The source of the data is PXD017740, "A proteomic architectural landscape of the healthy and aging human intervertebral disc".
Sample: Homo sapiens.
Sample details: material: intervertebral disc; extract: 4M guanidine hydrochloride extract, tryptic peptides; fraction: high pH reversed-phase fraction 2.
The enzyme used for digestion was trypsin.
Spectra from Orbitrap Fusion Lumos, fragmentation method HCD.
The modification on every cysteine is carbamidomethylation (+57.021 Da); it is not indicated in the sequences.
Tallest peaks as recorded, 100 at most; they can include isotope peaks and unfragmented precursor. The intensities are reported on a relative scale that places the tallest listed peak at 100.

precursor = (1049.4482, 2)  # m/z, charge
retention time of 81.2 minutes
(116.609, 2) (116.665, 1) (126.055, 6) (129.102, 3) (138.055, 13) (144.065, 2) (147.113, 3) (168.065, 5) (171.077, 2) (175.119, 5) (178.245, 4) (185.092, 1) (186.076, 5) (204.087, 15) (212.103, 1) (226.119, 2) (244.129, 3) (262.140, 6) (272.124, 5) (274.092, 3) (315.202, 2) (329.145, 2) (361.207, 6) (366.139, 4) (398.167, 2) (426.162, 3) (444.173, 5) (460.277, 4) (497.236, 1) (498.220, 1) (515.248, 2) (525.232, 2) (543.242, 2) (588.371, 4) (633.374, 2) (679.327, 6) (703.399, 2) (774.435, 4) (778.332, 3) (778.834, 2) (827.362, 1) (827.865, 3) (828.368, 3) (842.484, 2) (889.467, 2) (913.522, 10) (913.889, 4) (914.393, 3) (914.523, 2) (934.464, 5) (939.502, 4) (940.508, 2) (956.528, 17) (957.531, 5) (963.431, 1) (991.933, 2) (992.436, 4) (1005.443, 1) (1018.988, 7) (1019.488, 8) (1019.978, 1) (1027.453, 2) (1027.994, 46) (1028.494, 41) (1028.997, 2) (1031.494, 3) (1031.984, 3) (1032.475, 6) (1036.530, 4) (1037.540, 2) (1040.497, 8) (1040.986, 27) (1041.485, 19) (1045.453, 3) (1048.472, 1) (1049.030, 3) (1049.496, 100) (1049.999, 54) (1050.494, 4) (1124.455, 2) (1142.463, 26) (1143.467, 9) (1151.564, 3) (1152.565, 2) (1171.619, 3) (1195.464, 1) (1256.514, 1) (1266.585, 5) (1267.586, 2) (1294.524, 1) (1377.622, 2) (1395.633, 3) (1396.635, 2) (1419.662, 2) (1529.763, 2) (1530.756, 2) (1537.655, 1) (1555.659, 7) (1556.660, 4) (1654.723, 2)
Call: DGVGDVCQ[Deamidated]DDFDADKVVDK (firm, 99%)
Formula: C86H132N22O37S; Error: -1.2 ppm; Species: Homo sapiens; Residues the ladder does not order: none
Peak annotations:
- 129.102: y1-H2O
- 147.113: y1
- 244.129: a3
- 262.140: y2
- 272.124: b3
- 329.145: b4
- 361.207: y3
- 426.162: b5-H2O
- 444.173: b5
- 460.277: y4
- 515.248: a6
- 525.232: b6-H2O
- 543.242: b6
- 588.371: y5
- 703.399: y6
- 774.435: y7
- 778.332: y13++
- 778.834: y13++ iso1
- 827.865: y14++
- 828.368: y14++ iso1
- 889.467: y8
- 913.889: y16++
- 914.393: y16++ iso1
- 963.431: y17++
- 991.933: y18++
- 992.436: y18++ iso1
- 1036.530: y9
- 1037.540: y9 iso1
- 1151.564: y10
- 1152.565: y10 iso1
- 1266.585: y11
- 1267.586: y11 iso1
- 1377.622: y12-H2O
- 1395.633: y12
- 1396.635: y12 iso1
- 1537.655: y13-H2O
- 1555.659: y13
- 1556.660: y13 iso1
- 1654.723: y14